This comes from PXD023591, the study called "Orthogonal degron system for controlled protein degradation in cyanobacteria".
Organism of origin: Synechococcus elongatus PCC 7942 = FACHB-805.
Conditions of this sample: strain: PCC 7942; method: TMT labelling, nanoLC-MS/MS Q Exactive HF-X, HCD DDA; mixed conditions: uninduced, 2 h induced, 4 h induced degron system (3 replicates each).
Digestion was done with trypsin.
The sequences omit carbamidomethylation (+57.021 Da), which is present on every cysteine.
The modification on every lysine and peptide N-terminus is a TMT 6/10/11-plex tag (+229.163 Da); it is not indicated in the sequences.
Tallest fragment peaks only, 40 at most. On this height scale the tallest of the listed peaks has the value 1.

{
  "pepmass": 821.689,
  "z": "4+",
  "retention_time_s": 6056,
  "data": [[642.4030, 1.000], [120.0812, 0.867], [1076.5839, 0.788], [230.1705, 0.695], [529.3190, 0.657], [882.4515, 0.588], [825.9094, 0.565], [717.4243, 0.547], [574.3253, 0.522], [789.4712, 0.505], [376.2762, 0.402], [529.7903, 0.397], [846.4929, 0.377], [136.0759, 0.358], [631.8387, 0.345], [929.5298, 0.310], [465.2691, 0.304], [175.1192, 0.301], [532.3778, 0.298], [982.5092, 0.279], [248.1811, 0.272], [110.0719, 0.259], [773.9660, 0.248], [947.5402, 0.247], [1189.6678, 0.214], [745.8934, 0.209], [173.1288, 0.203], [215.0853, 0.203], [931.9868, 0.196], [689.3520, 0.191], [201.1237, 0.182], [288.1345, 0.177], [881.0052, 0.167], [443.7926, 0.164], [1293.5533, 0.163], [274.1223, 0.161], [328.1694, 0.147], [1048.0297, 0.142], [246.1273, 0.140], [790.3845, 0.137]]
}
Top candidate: LADLFGTELMTVICLDDYHSLDRK
ID confidence: confident
Mods: only the fixed ones | Calculated mass: 3282.7034 Da | Backbone bonds with an ion: 17 of 23 | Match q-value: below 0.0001 | Observed mass: 3282.727 Da
Annotation:
* 110.0719 = imm H
* 120.0812 = imm F
* 136.0759 = imm Y
* 173.1288 = internal TV-CO
* 201.1237 = internal TV
* 230.1705 = intact tag
* 246.1273 = internal IC-CO
* 274.1223 = internal IC
* 376.2762 = y1
* 529.3190 = b3
* 532.3778 = y2
* 574.3253 = y7 2+
* 631.8387 = y8 2+
* 642.4030 = b4
* 689.3520 = y9 2+
* 745.8934 = y10 2+
* 789.4712 = b5
* 825.9094 = y11 2+
* 846.4929 = b6
* 882.4515 = y12 2+
* 929.5298 = b7-H2O
* 931.9868 = y13 2+
* 947.5402 = b7
* 982.5092 = y14 2+
* 1048.0297 = y15 2+
* 1076.5839 = b8
* 1189.6678 = b9